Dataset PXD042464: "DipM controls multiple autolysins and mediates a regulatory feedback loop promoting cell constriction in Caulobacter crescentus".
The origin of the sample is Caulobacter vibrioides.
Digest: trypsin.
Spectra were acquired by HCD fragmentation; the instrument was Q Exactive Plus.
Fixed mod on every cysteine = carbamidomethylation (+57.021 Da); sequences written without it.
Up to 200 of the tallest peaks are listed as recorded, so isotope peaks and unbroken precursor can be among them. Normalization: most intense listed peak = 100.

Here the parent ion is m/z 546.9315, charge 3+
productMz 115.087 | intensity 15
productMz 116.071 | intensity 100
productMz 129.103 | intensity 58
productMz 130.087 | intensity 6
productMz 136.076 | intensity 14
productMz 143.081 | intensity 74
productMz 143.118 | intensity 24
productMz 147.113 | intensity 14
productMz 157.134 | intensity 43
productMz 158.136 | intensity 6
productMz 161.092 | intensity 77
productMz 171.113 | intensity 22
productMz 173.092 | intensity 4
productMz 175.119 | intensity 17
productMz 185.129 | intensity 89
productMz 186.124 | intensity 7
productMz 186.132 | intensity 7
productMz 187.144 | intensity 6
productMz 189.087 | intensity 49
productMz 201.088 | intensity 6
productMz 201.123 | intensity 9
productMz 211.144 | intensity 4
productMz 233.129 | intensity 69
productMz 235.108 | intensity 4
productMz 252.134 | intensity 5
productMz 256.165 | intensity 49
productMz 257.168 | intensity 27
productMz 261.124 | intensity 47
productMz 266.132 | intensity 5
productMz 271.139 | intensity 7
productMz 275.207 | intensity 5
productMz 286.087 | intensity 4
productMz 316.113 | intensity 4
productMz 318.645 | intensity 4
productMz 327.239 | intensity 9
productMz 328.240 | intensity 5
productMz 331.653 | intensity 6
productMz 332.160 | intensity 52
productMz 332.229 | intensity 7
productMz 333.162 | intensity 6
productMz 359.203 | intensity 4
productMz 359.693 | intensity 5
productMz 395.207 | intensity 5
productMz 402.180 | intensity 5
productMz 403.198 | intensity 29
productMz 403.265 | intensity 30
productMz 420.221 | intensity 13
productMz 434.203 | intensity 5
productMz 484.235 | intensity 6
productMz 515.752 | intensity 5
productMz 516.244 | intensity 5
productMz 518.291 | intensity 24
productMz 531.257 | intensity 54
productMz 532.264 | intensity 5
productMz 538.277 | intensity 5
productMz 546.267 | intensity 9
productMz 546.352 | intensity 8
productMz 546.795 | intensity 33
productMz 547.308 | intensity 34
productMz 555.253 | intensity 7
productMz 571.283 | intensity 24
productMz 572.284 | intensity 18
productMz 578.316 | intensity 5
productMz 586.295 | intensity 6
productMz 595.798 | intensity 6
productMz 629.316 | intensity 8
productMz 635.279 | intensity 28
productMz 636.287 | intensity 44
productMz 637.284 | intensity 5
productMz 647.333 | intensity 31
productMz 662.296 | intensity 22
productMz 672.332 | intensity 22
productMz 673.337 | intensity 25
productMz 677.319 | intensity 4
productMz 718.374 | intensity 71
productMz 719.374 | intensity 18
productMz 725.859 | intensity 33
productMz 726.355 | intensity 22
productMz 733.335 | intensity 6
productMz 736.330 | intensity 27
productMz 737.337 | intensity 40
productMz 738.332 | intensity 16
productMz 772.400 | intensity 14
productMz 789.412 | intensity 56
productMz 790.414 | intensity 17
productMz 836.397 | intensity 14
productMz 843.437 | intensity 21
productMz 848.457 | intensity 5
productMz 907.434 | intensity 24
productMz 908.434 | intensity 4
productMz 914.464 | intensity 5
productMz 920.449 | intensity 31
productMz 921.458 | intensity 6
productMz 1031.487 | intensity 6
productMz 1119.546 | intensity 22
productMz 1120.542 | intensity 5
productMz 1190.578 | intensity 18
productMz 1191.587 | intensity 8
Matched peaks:
y1 +K 147.113
y2 +K 275.207
y3 +G 332.229
y4 +A 403.265
y5 +D 518.291
y6 +E 647.333
y7 +A 718.374
y7²⁺ 359.693
y8 +A 789.412
y8²⁺ 395.207
y9 +M 920.449
y11 +AQ 1119.546
y12 +A 1190.578
y12²⁺ 595.798
y13²⁺ +Y 677.319
y14²⁺ +P 725.859
y14³⁺ 484.235
b2 +ST 189.087
y1-H2O 129.103
y1-NH3 130.087
y6-H2O 629.316
y10-NH3 1031.487
y10-H2O²⁺ 515.752
y10-NH3²⁺ 516.244
a2 161.092
int. AAQ 271.139
int. AED 316.113
int. PYA 332.160
int. AAQM 402.180
int. PYAA 403.198
int. YAAQ 434.203
int. PYAAQ 531.257
int. PYAAQM 662.296
Imm-Y 136.076
int. PYA M+1 333.162
int. PYAAQ M+1 532.264
y7 M+1 719.374
y14²⁺ M+1 726.355
y8 M+1 790.414
y9 M+1 921.458
y11 M+1 1120.542
y12 M+1 1191.587
Peptide call: STPYAAQMAAEDAGKK
Estimated probability: 0.99
Mods: none
Elemental formula: C69H111N19O25S
Calculated mass: 1637.7719 Da
Explained intensity: 43%
Backbone bonds with an ion: 13 of 15
Taxon: Caulobacter vibrioides
Stretches of unproven order: S1-T2, A6-Q7